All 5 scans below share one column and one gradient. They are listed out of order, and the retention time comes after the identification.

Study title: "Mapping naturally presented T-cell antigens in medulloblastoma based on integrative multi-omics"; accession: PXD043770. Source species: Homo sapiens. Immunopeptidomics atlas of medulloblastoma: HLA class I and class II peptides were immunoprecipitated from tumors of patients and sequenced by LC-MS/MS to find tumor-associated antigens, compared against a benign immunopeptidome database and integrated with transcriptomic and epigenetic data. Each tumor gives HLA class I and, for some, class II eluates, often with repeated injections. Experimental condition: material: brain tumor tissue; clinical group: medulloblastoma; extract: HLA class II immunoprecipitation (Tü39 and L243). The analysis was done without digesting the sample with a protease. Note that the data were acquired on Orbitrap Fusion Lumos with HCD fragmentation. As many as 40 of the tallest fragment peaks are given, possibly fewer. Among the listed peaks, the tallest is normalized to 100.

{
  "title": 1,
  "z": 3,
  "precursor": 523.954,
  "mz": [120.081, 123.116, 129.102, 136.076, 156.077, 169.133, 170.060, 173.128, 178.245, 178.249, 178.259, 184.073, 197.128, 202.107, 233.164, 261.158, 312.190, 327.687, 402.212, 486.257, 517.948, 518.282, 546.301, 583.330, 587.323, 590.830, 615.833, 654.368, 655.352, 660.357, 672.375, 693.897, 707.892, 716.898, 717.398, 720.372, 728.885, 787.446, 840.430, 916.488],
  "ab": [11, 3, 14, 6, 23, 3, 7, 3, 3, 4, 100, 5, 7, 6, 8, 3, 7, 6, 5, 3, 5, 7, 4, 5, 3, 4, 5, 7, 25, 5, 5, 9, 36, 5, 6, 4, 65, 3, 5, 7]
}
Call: IFERIAGEASRLAH, probability 0.99
Fragment matches: y1 +H at 156.077 | y5 at 583.330 | y6 +A at 654.368 | y6 2+ at 327.687 | y8 +GE at 840.430 | y11 2+ +RIA at 590.830 | y12 2+ +E at 655.352 | y13 2+ +F at 728.885 | y13 3+ at 486.257 | b2 +IF at 261.158 | b4 +ER at 546.301 | b7 +IAG at 787.446 | b8 +E at 916.488 | b11 2+ +ASR at 615.833 | b12 2+ +L at 672.375 | b13 2+ +A at 707.892 | y13-NH3 2+ at 720.372 | a2 at 233.164 | prec-H2O 3+ at 517.948 | prec-NH3 3+ at 518.282 | immonium F at 120.081
RT (min): 49.1

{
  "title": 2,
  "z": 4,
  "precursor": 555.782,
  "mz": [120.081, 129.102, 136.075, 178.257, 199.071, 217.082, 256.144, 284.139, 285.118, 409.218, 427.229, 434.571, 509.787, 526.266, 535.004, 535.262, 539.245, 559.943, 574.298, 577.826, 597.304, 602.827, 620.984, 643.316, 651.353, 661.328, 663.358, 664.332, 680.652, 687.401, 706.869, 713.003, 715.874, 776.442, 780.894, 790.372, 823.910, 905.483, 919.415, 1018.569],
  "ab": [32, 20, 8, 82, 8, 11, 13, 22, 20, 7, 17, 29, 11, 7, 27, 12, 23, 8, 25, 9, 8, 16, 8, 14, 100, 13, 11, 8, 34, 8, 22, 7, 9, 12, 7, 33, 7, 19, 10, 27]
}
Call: KNPSFSEEPWLEIKHLHE, probability 0.99
Fragment matches: y2 +HE at 285.118 | y4 +HL at 535.262 | y5 +K at 663.358 | y6 +I at 776.442 | y7 +E at 905.483 | y8 +L at 1018.569 | y8 2+ at 509.787 | y9 2+ +W at 602.827 | y10 2+ +P at 651.353 | y10 3+ at 434.571 | y11 2+ +E at 715.874 | y13 2+ +SE at 823.910 | b4 at 427.229 | b5 +F at 574.298 | b6 +S at 661.328 | b7 +E at 790.372 | b8 +E at 919.415 | y11-H2O 2+ at 706.869 | b4-H2O at 409.218 | b6-H2O at 643.316 | internal SE-H2O at 199.071 | internal SE at 217.082 | internal PW-CO at 256.144 | internal PW at 284.139 | internal EPWL at 526.266 | immonium F at 120.081
RT (min): 55.7

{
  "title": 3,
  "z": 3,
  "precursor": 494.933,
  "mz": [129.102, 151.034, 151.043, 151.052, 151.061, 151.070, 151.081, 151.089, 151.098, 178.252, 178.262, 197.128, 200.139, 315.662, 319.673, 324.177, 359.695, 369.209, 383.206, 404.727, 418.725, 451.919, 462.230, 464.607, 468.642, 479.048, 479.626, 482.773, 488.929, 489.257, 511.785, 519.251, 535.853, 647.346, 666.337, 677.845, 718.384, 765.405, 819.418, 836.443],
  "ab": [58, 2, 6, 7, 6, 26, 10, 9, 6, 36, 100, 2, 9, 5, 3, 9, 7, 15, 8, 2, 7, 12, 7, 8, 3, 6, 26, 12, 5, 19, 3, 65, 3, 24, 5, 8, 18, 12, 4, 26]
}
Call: KSRMYVAKGSARE, probability 0.99
Fragment matches: y4 at 462.230 | y5 +G at 519.251 | y6 +K at 647.346 | y6 2+ at 324.177 | y7 +A at 718.384 | y7 2+ at 359.695 | y12 2+ at 677.845 | b5 at 666.337 | b6 +V at 765.405 | b6 2+ at 383.206 | b7 +A at 836.443 | b7 2+ at 418.725 | b8 2+ +K at 482.773 | y6-NH3 2+ at 315.662 | b7-NH3 at 819.418 | prec-H2O 3+ at 488.929 | prec-NH3 3+ at 489.257 | internal AK at 200.139
RT (min): 13.8

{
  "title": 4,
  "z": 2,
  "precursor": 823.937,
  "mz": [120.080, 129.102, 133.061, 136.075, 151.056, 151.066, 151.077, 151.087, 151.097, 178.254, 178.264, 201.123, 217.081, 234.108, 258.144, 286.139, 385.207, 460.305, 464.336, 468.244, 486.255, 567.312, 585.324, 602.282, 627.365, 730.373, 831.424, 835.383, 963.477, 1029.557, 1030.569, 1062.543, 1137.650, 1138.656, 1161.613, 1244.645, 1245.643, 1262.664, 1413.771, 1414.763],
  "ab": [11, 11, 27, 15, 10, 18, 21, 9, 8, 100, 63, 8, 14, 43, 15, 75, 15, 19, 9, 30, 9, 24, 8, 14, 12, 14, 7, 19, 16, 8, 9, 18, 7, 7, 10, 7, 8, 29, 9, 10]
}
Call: DGLVTVVKPIDFETN, probability 0.99
Fragment matches: y1 +N at 133.061 | y2 +T at 234.108 | y7 at 835.383 | y8 +K at 963.477 | y9 +V at 1062.543 | y10 +V at 1161.613 | y11 +T at 1262.664 | b3 +DGL at 286.139 | b4 +V at 385.207 | b5 +T at 486.255 | b6 +V at 585.324 | b11 at 1137.650 | b13 +FE at 1413.771 | y2-NH3 at 217.081 | y11-H2O at 1244.645 | y11-NH3 at 1245.643 | b5-H2O at 468.244 | b6-H2O at 567.312 | a3 at 258.144 | internal VT at 201.123 | internal PIDFE at 602.282 | immonium F at 120.080 | b11 13C at 1138.656 | b13 13C at 1414.763
RT (min): 73.5

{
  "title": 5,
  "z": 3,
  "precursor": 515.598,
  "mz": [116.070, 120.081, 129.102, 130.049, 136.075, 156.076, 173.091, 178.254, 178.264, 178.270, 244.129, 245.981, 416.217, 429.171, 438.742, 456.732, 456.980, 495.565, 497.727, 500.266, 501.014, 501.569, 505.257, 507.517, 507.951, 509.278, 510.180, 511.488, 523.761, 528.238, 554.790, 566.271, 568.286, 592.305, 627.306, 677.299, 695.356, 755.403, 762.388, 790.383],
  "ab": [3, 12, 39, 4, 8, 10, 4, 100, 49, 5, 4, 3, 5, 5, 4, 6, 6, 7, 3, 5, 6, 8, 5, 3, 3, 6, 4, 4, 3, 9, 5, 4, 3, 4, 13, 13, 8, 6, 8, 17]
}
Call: RDNYQIKVVASDH, probability 0.99
Fragment matches: y1 +H at 156.076 | y4 +ASD at 429.171 | y5 +V at 528.238 | y6 +V at 627.306 | y7 +K at 755.403 | b5 at 677.299 | b6 +I at 790.383 | b8 2+ +KV at 509.278 | b12 2+ at 695.356 | b8-H2O 2+ at 500.266 | a6 at 762.388 | immonium Y at 136.075
RT (min): 30.3